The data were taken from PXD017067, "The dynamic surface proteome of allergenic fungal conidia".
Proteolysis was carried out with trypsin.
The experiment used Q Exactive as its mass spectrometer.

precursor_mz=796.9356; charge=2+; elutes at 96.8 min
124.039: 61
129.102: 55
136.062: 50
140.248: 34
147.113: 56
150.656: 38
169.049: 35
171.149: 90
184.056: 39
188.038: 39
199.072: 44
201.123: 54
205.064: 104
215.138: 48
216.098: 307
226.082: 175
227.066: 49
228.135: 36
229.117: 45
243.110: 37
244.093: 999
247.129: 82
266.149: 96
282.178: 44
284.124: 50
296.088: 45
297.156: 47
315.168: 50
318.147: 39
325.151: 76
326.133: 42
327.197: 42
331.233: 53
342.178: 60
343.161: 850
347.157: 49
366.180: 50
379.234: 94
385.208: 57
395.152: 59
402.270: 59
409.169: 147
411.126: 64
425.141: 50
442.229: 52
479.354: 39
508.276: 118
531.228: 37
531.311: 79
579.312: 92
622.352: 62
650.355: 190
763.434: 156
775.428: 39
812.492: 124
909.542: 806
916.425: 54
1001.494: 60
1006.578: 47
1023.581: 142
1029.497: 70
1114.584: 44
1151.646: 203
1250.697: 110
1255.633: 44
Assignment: NEVVGANPPALEAAIK
Reliability: very high
Mods: none; Mass error: -0.2 ppm; Observed mass: 1591.857 Da; Cleavage: one end was not made by the enzyme
Interpreted peaks:
147.113: y1
331.233: y3
402.270: y4
531.311: y5
812.492: y8
909.542: y9
1023.581: y10
1151.646: y12
1250.697: y13
244.093: b2
343.161: b3
442.229: b4
129.102: y1-18
226.082: b2-18
227.066: b2-17
325.151: b3-18
326.133: b3-17
216.098: a2
315.168: a3
201.123: int(EV-28)
228.135: int(VGA)
229.117: int(EV)
243.110: int(GAN)
266.149: int(PPA)
282.178: int(PAL)
342.178: int(VGAN)
379.234: int(PPAL)
385.208: int(EVVG)
508.276: int(PPALE)
579.312: int(PPALEA)